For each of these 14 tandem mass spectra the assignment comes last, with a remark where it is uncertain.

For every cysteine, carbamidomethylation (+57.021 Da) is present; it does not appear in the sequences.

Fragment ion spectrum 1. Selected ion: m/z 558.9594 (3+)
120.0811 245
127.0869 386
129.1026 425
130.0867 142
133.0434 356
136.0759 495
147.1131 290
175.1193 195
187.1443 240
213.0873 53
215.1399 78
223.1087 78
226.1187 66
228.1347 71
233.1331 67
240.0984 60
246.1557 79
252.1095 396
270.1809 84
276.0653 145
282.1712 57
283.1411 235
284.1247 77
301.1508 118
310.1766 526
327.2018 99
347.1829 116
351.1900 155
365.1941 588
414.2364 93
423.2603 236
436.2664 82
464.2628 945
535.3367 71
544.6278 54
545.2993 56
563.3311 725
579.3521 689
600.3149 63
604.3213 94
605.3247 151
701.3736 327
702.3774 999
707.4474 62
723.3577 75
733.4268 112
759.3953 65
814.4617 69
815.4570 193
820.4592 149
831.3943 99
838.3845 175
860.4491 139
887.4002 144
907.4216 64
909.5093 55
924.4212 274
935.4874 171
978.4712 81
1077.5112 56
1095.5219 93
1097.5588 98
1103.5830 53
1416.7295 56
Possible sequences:
1) HNIVVCDSK(+43.01)GVIYK	fairly high, 90%
Mods: carbamylation on K9
Peak assignments:
m/z 129.1026: y1-H2O
m/z 130.0867: y1-NH3
m/z 133.0434: C(cam) immonium
m/z 136.0759: Y immonium
m/z 147.1131: y1
m/z 228.1347: int(NI)
m/z 252.1095: b2
m/z 270.1809: int(GVI)
m/z 276.0653: int(CD)
m/z 282.1712: b5²⁺
m/z 310.1766: y2
m/z 327.2018: int(NIV)
m/z 347.1829: b3-H2O
m/z 365.1941: b3
m/z 423.2603: y3
m/z 436.2664: a4
m/z 464.2628: b4
m/z 535.3367: a5
m/z 563.3311: b5
m/z 579.3521: y5
m/z 723.3577: b6
m/z 733.4268: y6-NH3
m/z 820.4592: y7-NH3
m/z 838.3845: b7
m/z 935.4874: y8-NH3
m/z 1095.5219: y9-NH3

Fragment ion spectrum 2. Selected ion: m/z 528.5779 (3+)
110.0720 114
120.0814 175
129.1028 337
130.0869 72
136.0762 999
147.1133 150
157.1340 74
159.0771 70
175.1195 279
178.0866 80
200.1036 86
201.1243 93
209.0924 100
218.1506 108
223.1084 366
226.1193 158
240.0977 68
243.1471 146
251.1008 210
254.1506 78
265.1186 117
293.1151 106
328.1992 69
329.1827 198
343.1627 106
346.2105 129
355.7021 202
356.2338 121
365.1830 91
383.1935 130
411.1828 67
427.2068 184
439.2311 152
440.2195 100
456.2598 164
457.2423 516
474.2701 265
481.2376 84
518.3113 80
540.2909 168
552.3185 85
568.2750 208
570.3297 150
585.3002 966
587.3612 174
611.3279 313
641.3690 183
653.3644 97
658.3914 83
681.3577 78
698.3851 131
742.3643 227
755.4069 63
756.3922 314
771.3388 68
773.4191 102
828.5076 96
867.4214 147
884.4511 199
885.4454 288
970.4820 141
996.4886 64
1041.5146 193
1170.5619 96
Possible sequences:
1) YSYEAS(+27.99)LMALHDR	fairly high, 85%
2) something else	very low, 15%
Mods: formylation on S6
Peak assignments:
m/z 110.0720: H immonium
m/z 136.0762: Y immonium
m/z 175.1195: y1
m/z 223.1084: a2
m/z 251.1008: b2
m/z 427.2068: y3
m/z 540.2909: y4
m/z 611.3279: y5
m/z 742.3643: y6
m/z 970.4820: y8
m/z 1041.5146: y9
m/z 1170.5619: y10

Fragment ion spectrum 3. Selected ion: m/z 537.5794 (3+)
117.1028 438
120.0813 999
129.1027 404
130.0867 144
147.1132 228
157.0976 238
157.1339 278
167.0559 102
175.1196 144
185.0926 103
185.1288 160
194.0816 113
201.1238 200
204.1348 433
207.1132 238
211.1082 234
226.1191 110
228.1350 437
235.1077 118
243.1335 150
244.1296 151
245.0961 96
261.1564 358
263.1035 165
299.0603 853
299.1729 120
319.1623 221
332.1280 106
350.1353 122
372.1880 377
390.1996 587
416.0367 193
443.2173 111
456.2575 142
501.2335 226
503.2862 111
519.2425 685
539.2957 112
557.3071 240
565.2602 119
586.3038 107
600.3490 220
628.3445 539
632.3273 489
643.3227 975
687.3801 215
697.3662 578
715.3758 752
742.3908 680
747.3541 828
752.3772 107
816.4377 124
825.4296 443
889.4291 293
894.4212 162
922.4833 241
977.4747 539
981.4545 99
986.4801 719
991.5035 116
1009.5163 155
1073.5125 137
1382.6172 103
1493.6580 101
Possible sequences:
1) VQALEEANNDLENK, carrying an aluminium ion in place of three protons (+23.958 Da) at an undetermined site	fairly high, 90%
Peak assignments:
m/z 129.1027: y1-H2O
m/z 130.0867: y1-NH3
m/z 147.1132: y1
m/z 211.1082: b2-NH3
m/z 228.1350: b2
m/z 244.1296: y2-NH3
m/z 261.1564: y2
m/z 299.1729: b3
m/z 372.1880: y3-H2O
m/z 390.1996: y3
m/z 503.2862: y4
m/z 565.2602: b5
m/z 1493.6580: y13-H2O

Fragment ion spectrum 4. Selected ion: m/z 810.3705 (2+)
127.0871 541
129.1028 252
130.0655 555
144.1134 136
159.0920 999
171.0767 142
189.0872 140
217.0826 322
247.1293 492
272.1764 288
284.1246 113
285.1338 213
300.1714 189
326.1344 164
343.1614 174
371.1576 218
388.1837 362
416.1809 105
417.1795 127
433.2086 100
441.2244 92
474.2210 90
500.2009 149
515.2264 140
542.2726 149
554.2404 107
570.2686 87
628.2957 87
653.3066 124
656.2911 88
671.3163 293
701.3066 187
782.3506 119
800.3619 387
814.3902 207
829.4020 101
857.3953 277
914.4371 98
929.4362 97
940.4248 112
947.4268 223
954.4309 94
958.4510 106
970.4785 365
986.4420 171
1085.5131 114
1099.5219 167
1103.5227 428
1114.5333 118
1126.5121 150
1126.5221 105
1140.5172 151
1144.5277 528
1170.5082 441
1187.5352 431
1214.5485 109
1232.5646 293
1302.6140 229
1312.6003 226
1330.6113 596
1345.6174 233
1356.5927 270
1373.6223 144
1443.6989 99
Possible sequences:
1) TDK(+43.01)EGVFHTEWLD	fairly high, 90%
Mods: carbamylation on K3
Peak assignments:
m/z 159.0920: W immonium
m/z 189.0872: a2
m/z 217.0826: b2
m/z 247.1293: y2
m/z 272.1764: int(WL-CO)
m/z 285.1338: int(FH)
m/z 300.1714: int(WL)
m/z 371.1576: b3-NH3
m/z 388.1837: b3
m/z 416.1809: int(DK(+43.01)E)
m/z 417.1795: int(TEW)
m/z 433.2086: y3
m/z 441.2244: int(GVFH)
m/z 474.2210: y7²⁺
m/z 500.2009: b4-NH3
m/z 515.2264: int(FHTE)
m/z 554.2404: int(HTEW)
m/z 656.2911: b6-NH3
m/z 782.3506: y6-H2O
m/z 800.3619: y6
m/z 940.4248: b8-NH3
m/z 947.4268: y7
m/z 1085.5131: y9-H2O
m/z 1103.5227: y9
m/z 1170.5082: b10-NH3
m/z 1187.5352: b10
m/z 1214.5485: y10-H2O
m/z 1232.5646: y10
m/z 1345.6174: a11
m/z 1356.5927: b11-NH3
m/z 1373.6223: b11

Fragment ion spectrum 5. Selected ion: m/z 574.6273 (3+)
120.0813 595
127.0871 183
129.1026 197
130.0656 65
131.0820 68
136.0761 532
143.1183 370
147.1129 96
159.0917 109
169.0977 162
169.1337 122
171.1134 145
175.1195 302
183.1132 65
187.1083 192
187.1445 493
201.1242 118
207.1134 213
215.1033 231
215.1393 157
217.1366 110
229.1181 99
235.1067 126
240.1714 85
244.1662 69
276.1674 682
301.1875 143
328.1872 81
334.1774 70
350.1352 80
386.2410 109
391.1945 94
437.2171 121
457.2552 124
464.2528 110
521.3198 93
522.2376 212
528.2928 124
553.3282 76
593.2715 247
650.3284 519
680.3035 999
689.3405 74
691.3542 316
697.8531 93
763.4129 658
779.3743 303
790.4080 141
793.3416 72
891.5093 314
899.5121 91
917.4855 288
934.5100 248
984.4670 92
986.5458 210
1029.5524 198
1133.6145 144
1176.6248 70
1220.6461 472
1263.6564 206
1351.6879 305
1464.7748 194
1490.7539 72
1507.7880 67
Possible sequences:
1) VDLMSFSGHK(+43.01)IYGPK	low, 55%
2) something else	low, 45%
Peak assignments:
m/z 120.0813: F immonium
m/z 129.1026: y1-H2O
m/z 136.0761: Y immonium
m/z 147.1129: y1
m/z 187.1083: a2
m/z 215.1033: b2
m/z 244.1662: y2
m/z 301.1875: y3
m/z 328.1872: b3
m/z 334.1774: int(IYG)
m/z 464.2528: y4
m/z 689.3405: y12-NH3²⁺
m/z 697.8531: y12²⁺
m/z 779.3743: b14-H2O²⁺
m/z 1029.5524: y9
m/z 1176.6248: y10
m/z 1263.6564: y11
m/z 1490.7539: y13-NH3
m/z 1507.7880: y13

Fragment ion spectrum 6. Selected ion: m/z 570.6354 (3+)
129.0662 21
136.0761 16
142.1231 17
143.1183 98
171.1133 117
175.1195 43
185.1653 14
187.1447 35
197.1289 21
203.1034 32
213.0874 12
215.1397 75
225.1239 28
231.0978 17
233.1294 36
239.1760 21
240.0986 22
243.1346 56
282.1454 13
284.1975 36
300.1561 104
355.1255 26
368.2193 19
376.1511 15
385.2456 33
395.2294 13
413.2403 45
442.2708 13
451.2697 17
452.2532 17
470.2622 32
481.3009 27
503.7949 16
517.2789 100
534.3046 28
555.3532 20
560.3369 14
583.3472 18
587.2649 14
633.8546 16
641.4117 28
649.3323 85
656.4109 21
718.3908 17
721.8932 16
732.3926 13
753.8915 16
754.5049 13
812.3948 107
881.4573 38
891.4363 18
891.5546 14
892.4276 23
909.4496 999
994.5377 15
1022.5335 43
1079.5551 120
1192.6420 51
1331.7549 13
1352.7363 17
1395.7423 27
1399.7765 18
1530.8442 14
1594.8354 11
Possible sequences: no peptide assigned

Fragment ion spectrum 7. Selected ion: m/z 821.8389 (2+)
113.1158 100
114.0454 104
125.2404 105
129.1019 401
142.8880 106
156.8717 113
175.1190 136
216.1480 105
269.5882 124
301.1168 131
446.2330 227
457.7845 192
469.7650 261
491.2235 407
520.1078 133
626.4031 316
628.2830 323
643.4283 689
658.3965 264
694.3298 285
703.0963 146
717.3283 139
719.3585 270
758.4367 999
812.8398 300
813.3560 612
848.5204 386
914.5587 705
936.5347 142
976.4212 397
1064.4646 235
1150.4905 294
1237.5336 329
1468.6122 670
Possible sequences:
1) SSSGSSSSYGQHGS(+27.99)GSR	low, 45%
2) SSSGSSSSYGQHGSGS(+27.99)R	low, 45%
The site of the modification is ambiguous.
Peak assignments (best match):
m/z 175.1190: y1
m/z 301.1168: b4-H2O
m/z 491.2235: y5
m/z 628.2830: y6
m/z 812.8398: parent-H2O²⁺
m/z 813.3560: y8
m/z 976.4212: y9
m/z 1150.4905: y11
m/z 1237.5336: y12
m/z 1468.6122: y15

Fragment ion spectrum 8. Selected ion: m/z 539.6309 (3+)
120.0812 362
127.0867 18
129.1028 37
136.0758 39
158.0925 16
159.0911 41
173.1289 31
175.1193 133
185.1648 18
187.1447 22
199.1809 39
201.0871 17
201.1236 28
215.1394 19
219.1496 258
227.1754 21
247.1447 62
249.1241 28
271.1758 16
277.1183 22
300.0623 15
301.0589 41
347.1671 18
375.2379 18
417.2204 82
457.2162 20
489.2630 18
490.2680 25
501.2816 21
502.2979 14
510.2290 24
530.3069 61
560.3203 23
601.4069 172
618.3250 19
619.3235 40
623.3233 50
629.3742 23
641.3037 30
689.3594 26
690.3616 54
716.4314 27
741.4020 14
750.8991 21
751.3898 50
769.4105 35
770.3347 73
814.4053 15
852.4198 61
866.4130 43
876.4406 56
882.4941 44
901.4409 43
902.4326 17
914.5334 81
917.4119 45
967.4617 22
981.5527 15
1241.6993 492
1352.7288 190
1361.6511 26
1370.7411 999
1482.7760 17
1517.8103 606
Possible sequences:
1) VFEGNRPTN(+0.98)SILLR	high, 99%
Mods: deamidation on N9
Peak assignments:
m/z 120.0812: F immonium
m/z 158.0925: y1-NH3
m/z 173.1289: int(SI-CO)
m/z 175.1193: y1
m/z 199.1809: int(IL-CO)
m/z 201.1236: int(SI)
m/z 219.1496: a2
m/z 227.1754: int(IL)
m/z 247.1447: b2
m/z 249.1241: int(FE-CO)
m/z 271.1758: y2-NH3
m/z 277.1183: int(FE)
m/z 457.2162: int(EGNR)
m/z 601.4069: y5
m/z 716.4314: y6
m/z 750.8991: y13-NH3²⁺
m/z 914.5334: y8
m/z 1241.6993: y11
m/z 1352.7288: y12-H2O
m/z 1370.7411: y12
m/z 1517.8103: y13

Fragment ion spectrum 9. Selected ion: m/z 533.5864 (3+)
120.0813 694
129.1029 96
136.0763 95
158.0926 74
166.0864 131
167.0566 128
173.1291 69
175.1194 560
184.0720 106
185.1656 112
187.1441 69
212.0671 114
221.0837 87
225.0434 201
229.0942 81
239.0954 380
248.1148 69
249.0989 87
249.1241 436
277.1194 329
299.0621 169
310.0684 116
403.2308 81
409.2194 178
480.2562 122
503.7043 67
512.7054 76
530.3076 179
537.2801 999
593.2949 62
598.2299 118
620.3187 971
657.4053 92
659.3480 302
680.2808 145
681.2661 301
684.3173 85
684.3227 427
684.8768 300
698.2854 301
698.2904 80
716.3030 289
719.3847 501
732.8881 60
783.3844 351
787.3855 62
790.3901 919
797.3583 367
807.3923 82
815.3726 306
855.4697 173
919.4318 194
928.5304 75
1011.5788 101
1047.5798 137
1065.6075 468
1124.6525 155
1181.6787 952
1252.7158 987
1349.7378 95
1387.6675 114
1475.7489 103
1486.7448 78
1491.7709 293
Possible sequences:
1) QHGYETVVM(+15.99)GASFR isolated at M+1	high, 99%
Mods: oxidation on M9
Peak assignments:
m/z 120.0813: F immonium
m/z 136.0763: Y immonium
m/z 158.0926: y1-NH3
m/z 175.1194: y1
m/z 248.1148: b2-H2O
m/z 249.0989: b2-NH3
m/z 409.2194: y3
m/z 480.2562: y4
m/z 537.2801: y5
m/z 598.2299: b5-NH3
m/z 620.3187: y6-CH4SO
m/z 684.3173: y6
m/z 698.2904: b6-H2O
m/z 716.3030: b6
m/z 719.3847: y7-CH4SO
m/z 783.3844: y7
m/z 797.3583: b7-H2O
m/z 815.3726: b7

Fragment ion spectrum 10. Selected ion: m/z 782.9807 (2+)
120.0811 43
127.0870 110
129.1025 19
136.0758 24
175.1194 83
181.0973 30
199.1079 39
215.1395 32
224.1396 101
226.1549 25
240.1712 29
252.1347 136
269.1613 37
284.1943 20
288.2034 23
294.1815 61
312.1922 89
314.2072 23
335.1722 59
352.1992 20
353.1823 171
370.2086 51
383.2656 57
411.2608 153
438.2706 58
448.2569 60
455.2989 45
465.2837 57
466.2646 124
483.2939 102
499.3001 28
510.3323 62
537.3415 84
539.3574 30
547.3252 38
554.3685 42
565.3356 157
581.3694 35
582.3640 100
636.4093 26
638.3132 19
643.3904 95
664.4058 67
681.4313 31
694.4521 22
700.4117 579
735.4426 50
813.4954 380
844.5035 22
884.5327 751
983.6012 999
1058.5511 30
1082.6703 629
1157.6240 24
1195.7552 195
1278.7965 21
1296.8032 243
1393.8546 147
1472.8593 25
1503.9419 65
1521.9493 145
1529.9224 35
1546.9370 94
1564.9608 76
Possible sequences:
1) K(+43.01)PTLVVALGGNALLR	fairly high, 90%
Mods: carbamylation on K1
Peak assignments:
m/z 175.1194: y1
m/z 181.0973: int(PT-H2O)
m/z 199.1079: int(PT)
m/z 215.1395: int(TL)
m/z 252.1347: b2-NH3
m/z 269.1613: b2
m/z 288.2034: y2
m/z 294.1815: int(PTL-H2O)
m/z 312.1922: int(PTL)
m/z 314.2072: int(TLV)
m/z 352.1992: b3-H2O
m/z 353.1823: b3-NH3
m/z 370.2086: b3
m/z 383.2656: int(LVVA)
m/z 411.2608: int(PTLV)
m/z 455.2989: y4-NH3
m/z 465.2837: b4-H2O
m/z 466.2646: b4-NH3
m/z 483.2939: b4
m/z 510.3323: int(PTLVV)
m/z 547.3252: b11²⁺
m/z 554.3685: a5
m/z 565.3356: b5-NH3
m/z 581.3694: int(PTLVVA)
m/z 582.3640: b5
m/z 643.3904: y6
m/z 664.4058: b6-NH3
m/z 681.4313: b6
m/z 700.4117: y7
m/z 735.4426: b7-NH3
m/z 813.4954: y8
m/z 884.5327: y9
m/z 983.6012: y10
m/z 1082.6703: y11
m/z 1195.7552: y12
m/z 1278.7965: y13-H2O
m/z 1296.8032: y13
m/z 1393.8546: y14
m/z 1564.9608: parent

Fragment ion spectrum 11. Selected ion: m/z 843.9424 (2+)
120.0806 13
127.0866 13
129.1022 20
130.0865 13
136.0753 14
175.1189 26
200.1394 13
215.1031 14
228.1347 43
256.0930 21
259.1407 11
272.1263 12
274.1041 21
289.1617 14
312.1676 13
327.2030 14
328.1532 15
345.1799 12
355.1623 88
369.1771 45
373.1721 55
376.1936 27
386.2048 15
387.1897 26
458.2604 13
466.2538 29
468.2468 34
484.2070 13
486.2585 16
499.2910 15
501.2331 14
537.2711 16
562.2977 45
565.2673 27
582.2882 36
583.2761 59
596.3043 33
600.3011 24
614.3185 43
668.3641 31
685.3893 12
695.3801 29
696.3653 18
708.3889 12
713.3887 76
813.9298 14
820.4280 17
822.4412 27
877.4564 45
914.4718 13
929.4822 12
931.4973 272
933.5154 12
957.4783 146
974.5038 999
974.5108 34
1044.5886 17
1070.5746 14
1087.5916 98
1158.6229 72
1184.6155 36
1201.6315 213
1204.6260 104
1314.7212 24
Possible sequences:
1) VDGTINLPGSK(+43.01)SVSNR	fairly high, 90%
Mods: carbamylation on K11
Peak assignments:
m/z 175.1189: y1
m/z 200.1394: int(IN-CO)
m/z 215.1031: b2
m/z 228.1347: int(IN)
m/z 256.0930: int(DGT-H2O)
m/z 259.1407: int(SK(+43.01))
m/z 272.1263: b3
m/z 274.1041: int(DGT)
m/z 289.1617: y2
m/z 345.1799: a4
m/z 355.1623: b4-H2O
m/z 373.1721: b4
m/z 376.1936: y3
m/z 386.2048: int(GTIN)
m/z 387.1897: int(DGTI)
m/z 458.2604: a5
m/z 468.2468: b5-H2O
m/z 486.2585: b5
m/z 562.2977: y5
m/z 582.2882: b6-H2O
m/z 583.2761: b6-NH3
m/z 600.3011: b6
m/z 685.3893: a7
m/z 695.3801: b7-H2O
m/z 696.3653: b7-NH3
m/z 708.3889: y13²⁺
m/z 713.3887: b7
m/z 820.4280: y7
m/z 877.4564: y8
m/z 957.4783: y9-NH3
m/z 974.5038: y9
m/z 1070.5746: y10-NH3
m/z 1087.5916: y10
m/z 1184.6155: y11-NH3
m/z 1201.6315: y11
m/z 1314.7212: y12

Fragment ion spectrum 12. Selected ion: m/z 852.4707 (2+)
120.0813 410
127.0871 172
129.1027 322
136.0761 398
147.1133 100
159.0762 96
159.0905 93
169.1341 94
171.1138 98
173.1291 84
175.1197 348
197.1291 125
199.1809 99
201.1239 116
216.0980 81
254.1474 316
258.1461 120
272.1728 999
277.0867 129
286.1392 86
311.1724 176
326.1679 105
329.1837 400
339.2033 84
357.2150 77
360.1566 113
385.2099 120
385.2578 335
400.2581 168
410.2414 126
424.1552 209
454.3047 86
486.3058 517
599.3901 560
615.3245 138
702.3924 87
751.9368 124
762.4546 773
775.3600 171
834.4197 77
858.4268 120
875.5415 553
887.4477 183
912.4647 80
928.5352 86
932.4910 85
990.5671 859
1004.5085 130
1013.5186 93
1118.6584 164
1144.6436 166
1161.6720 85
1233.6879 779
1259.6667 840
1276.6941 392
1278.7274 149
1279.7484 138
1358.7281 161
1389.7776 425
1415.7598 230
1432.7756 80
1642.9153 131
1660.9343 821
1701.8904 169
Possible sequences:
1) ASLGVDK(+43.01)DLYLTIPR	fairly high, 90%
Mods: carbamylation on K7
Peak assignments:
m/z 136.0761: Y immonium
m/z 159.0762: b2
m/z 171.1138: int(LG)
m/z 173.1291: int(SL-CO)
m/z 175.1197: y1
m/z 201.1239: int(SL)
m/z 258.1461: int(SLG)
m/z 272.1728: y2
m/z 311.1724: b4-H2O
m/z 329.1837: b4
m/z 357.2150: int(SLGV)
m/z 385.2099: int(LGVD)
m/z 385.2578: y3
m/z 410.2414: b5-H2O
m/z 486.3058: y4
m/z 599.3901: y5
m/z 762.4546: y6
m/z 875.5415: y7
m/z 990.5671: y8
m/z 1144.6436: y9-NH3
m/z 1161.6720: y9
m/z 1259.6667: y10-NH3
m/z 1276.6941: y10
m/z 1358.7281: y11-NH3
m/z 1415.7598: b13-NH3
m/z 1432.7756: b13

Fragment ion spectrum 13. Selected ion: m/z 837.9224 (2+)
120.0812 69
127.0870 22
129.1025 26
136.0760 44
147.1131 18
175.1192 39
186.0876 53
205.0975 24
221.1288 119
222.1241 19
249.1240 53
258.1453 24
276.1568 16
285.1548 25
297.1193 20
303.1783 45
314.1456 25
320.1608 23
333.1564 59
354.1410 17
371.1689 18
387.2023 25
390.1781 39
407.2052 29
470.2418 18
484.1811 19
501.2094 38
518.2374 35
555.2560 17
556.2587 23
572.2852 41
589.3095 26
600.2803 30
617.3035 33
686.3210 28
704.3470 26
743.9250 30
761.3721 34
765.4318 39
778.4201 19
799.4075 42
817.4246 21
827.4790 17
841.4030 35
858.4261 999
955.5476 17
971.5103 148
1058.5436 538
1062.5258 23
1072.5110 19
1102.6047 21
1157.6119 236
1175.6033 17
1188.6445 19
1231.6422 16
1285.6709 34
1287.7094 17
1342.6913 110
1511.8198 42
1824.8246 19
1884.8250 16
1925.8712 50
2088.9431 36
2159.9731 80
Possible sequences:
1) FGQGQVSLPGGCAIGAR	high, 99%
Mods: only the fixed ones
Peak assignments:
m/z 120.0812: F immonium
m/z 175.1192: y1
m/z 186.0876: int(GQ)
m/z 205.0975: b2
m/z 285.1548: int(GQV)
m/z 303.1783: y3
m/z 314.1456: int(QGQ)
m/z 333.1564: b3
m/z 371.1689: int(GQGQ)
m/z 390.1781: b4
m/z 501.2094: b5-NH3
m/z 518.2374: b5
m/z 556.2587: int(PGGCAI)
m/z 589.3095: a6
m/z 600.2803: b6-NH3
m/z 617.3035: b6
m/z 686.3210: b7-H2O
m/z 761.3721: y8
m/z 799.4075: b8-H2O
m/z 817.4246: b8
m/z 841.4030: y9-NH3
m/z 858.4261: y9
m/z 1058.5436: y11
m/z 1157.6119: y12
m/z 1285.6709: y13
m/z 1342.6913: y14

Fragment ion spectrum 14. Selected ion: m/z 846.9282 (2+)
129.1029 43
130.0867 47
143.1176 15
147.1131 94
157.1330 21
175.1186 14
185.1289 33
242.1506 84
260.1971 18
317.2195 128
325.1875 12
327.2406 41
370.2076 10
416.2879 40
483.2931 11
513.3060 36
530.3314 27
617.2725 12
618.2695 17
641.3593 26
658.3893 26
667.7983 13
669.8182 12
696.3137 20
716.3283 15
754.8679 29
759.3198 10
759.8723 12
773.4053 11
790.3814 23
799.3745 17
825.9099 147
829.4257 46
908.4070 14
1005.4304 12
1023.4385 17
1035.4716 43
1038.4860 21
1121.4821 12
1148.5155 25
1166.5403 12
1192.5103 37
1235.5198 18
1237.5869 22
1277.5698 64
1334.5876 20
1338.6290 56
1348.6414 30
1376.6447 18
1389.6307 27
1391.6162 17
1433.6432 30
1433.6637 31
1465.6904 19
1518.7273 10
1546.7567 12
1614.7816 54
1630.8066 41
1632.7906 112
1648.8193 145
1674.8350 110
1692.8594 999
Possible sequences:
1) LAGLTAQNEDQNVGIK with a sodium ion in place of a proton (+21.982 Da); the site is not settled	fairly high, 90%
Peak assignments:
m/z 129.1029: y1-H2O
m/z 130.0867: y1-NH3
m/z 147.1131: y1
m/z 157.1330: a2
m/z 185.1289: b2
m/z 242.1506: b3
m/z 260.1971: y2
m/z 317.2195: y3
m/z 416.2879: y4
m/z 513.3060: y5-NH3
m/z 530.3314: y5
m/z 641.3593: y6-NH3
m/z 658.3893: y6
m/z 669.8182: y12²⁺
m/z 754.8679: y14²⁺
m/z 1035.4716: b10
m/z 1038.4860: y9
m/z 1166.5403: y10
m/z 1237.5869: y11
m/z 1277.5698: b12
m/z 1338.6290: y12
m/z 1348.6414: a13
m/z 1376.6447: b13
m/z 1433.6637: b14
m/z 1546.7567: b15
m/z 1692.8594: parent

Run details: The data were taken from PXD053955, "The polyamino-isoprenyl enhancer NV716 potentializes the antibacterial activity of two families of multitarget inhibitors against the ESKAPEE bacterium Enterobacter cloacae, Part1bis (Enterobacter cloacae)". In terms of species, the sample is from Enterobacter cloacae. Peptides were generated by digestion with trypsin. Mass spectrometer: Q Exactive Plus. Fragment peaks have been charge-reduced to 1+ wherever their charge could be determined.